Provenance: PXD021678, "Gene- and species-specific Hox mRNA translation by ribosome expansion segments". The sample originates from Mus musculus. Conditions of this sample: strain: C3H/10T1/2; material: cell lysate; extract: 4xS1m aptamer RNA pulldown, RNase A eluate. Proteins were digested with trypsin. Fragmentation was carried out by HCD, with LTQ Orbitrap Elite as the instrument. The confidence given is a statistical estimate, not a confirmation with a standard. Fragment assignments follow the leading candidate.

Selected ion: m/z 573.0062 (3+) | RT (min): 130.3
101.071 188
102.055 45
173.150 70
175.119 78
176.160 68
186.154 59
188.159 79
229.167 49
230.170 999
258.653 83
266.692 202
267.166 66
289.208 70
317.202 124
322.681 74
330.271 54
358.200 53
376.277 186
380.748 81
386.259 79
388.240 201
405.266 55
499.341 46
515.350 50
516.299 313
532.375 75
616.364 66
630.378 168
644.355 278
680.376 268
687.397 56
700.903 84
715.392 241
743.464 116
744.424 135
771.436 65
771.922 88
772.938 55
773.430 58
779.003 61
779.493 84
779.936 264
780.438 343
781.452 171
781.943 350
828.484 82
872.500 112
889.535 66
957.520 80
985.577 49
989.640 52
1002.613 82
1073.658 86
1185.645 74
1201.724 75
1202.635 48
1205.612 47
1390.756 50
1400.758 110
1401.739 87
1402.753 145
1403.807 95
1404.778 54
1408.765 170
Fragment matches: y1 376.277 | y2 532.375 | y2^2+ 266.692 | y4^2+ 380.748 | y5 889.535 | y6 1002.613 | y7 1073.658 | y8 1201.724 | y10^2+ 700.903 | b1 317.202 | b2 388.240 | b3 516.299 | b4 644.355 | b5 715.392 | b6 828.484 | b7 957.520 | b9 1185.645 | y2-17 515.350 | y3-17 630.378 | y4-17 743.464 | y5-17 872.500 | y6-17 985.577 | a1 289.208 | a4 616.364 | a5 687.397 | imm. Q 101.071 | imm. E 102.055 | cleaved tag 230.170
First choice: [+229.1629]-SAQQALELDRK[+229.1629]
Probability correct: 0.99
Theoretical neutral mass: 1715.9936 Da
Precursor error: +1.9 ppm
Matched intensity: 53%
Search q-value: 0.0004
Source protein: Spliceosome associated factor 3, U4/U6 recycling protein (Sart3, Q9JLI8)
Location: 758-768
Taxon: Mus musculus
Observed mass: 1715.997 Da